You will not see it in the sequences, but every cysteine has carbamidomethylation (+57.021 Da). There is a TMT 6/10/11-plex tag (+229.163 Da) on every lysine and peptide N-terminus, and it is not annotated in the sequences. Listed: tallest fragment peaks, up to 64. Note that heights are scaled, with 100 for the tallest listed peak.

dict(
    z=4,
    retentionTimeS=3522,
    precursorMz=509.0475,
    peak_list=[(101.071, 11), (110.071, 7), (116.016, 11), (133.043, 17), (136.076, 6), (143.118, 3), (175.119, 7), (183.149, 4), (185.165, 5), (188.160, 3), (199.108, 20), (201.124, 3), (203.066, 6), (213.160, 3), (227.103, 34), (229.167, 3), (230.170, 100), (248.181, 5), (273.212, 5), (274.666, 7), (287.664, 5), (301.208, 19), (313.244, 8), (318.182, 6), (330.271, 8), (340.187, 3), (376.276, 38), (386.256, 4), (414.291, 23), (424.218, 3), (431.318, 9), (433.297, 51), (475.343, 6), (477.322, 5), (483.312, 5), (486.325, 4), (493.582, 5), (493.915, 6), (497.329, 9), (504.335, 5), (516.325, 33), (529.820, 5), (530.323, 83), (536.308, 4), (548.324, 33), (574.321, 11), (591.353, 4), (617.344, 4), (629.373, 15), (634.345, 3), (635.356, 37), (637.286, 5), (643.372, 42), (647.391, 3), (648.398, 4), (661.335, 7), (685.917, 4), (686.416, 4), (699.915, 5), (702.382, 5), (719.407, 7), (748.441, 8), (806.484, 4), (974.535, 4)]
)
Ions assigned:
- 376.276: y(1) +K
- 433.297: y(2) +G
- 548.324: y(3) +N(+0.98)
- 274.666: y(3)^2+
- 635.356: y(4) +S
- 318.182: y(4)^2+
- 748.441: y(5) +I
- 974.535: y(7) +PE
- 301.208: b(1) +A
- 414.291: b(2) +L
- 574.321: b(3) +C
- 702.382: b(4) +Q
- 530.323: b(5)^2+ +K
- 643.372: b(7)^2+ +PE
- 699.915: b(8)^2+ +I
- 617.344: y(4)-H2O
- 273.212: a(1)
- 199.108: int. PE-CO
- 201.124: int. IS
- 203.066: int. SN(+0.98)
- 227.103: int. PE
- 340.187: int. PEI
- 486.325: int. QK
- 101.071: imm. Q
- 133.043: imm. C(cam)
- 230.170: cleaved tag
Peptide: ALCQKPEISN(+0.98)GK, probability 0.99
Modified residues: deamidation on N10 | Elemental formula: C80[13C]12H156N19[15N]3O26S | Calculated monoisotopic mass: 2032.1595 Da | Cleavages seen: 10 of 11 | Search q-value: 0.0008 | Measured neutral mass: 2032.161 Da | Order not shown by the fragments: P6-E7

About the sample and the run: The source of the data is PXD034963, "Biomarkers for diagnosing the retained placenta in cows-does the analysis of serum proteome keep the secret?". Species: Bos taurus. Experimental condition: material: serum; time: 12-24 h after calving; mixed groups: retained placenta and physiologic puerperium samples plus pooled internal standard. Enzyme: trypsin. Instrument | Q Exactive.